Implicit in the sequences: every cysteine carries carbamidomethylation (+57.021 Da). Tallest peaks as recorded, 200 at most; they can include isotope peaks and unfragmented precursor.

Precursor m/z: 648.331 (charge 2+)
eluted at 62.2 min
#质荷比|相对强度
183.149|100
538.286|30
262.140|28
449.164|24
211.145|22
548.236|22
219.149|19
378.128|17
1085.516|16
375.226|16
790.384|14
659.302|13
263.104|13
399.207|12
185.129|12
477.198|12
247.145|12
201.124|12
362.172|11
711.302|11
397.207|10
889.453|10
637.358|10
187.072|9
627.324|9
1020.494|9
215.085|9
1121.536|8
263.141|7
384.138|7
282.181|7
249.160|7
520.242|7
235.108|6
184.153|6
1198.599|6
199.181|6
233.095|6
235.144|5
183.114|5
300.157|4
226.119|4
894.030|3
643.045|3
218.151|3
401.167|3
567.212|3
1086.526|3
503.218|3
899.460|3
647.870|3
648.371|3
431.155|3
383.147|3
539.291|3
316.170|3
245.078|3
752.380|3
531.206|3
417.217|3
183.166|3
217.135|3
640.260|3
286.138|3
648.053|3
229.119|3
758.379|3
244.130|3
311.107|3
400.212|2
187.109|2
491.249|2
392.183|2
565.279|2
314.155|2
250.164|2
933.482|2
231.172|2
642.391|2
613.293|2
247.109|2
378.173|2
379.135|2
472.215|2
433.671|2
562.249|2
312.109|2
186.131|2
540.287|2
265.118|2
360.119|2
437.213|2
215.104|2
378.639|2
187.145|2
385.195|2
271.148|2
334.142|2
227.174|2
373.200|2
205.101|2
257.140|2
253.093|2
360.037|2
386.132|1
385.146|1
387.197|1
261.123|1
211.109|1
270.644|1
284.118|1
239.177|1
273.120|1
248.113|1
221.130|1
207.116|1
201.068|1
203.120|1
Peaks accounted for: 183.149 a2, 538.286 y4, 262.140 y2, 449.164 internal ADFD, 211.145 b2, 378.128 internal DFD, 1085.516 y9, 375.226 y3, 659.302 b6, 477.198 internal DFDV, 362.172 internal FDV, 397.207 b4, 637.358 y5, 263.141 y2 iso1, 282.181 b3, 184.153 a2 iso1, 1198.599 y10, 300.157 internal IAD, 1086.526 y9 iso1, 899.460 y7, 539.291 y4 iso1, 752.380 y6, 758.379 b7, 244.130 y2-H2O, 491.249 internal DVYI, 392.183 internal YID, 379.135 internal DFD iso1, 334.142 internal ADF
Putative IDs:
#1 PIADFDVYIDK | 0.99
Elemental formula: C61H90N12O19
Calculated mass: 1294.6445 Da
Explained intensity: 49%
Bond coverage: 9 of 10
Order not shown by the fragments: D10-K11

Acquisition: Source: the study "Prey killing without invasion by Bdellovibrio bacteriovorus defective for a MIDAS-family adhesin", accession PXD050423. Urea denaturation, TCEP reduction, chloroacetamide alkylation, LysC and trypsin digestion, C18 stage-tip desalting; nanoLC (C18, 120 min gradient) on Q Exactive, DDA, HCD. Recorded for this sample: organism: Escherichia coli prey with Bdellovibrio bacteriovorus predator; strain: B. bacteriovorus HD100 Δbd0875 on E. coli S17-1; material: empty bdelloplasts enriched by Percoll gradient; genotype: predator deletion of bd0875 (MIDAS adhesin). Protease used: trypsin. The measurements used Q Exactive as the mass spectrometer and HCD for fragmentation.